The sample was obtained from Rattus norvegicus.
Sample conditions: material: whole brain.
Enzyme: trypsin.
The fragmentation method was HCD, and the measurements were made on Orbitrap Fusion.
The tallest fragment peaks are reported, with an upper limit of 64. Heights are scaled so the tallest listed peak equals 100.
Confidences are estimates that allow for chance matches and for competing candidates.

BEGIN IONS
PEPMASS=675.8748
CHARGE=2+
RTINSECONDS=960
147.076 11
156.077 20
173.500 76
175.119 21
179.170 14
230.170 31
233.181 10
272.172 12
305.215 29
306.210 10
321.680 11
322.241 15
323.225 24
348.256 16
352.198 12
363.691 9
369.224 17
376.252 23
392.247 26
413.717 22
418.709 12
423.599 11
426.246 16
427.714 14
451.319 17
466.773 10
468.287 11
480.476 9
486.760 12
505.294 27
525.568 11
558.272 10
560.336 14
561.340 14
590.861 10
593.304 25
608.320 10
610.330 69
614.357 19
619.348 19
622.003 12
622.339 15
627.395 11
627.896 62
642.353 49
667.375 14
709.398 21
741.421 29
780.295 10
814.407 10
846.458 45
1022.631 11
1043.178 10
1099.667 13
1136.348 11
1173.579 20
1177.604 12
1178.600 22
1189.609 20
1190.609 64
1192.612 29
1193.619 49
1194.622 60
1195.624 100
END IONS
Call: (tmtpro)-AEHVPSGPPR - 0.99
Mods: a TMTpro tag on the N-terminus; Chemical formula: C53[13C]7H96N16[15N]2O17; Calculated mass: 1349.7376 Da; Error: -1.9 ppm; Intensity explained: 30%; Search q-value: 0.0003; Order not shown by the fragments: P5-S6
Marked peaks: y1 +R at 175.12, y2 +P at 272.17, y3 +P at 369.22, y4 +G at 426.25, y6 +PS at 610.33, y7 +V at 709.40, y8 +H at 846.46, b1 +(tmtpro)-A at 376.25, b2 +E at 505.29, b3 +H at 642.35, b4 +V at 741.42, y3-NH3 at 352.20, y6-NH3 at 593.30, a1 at 348.26, a3 at 614.36, intact tag at 305.22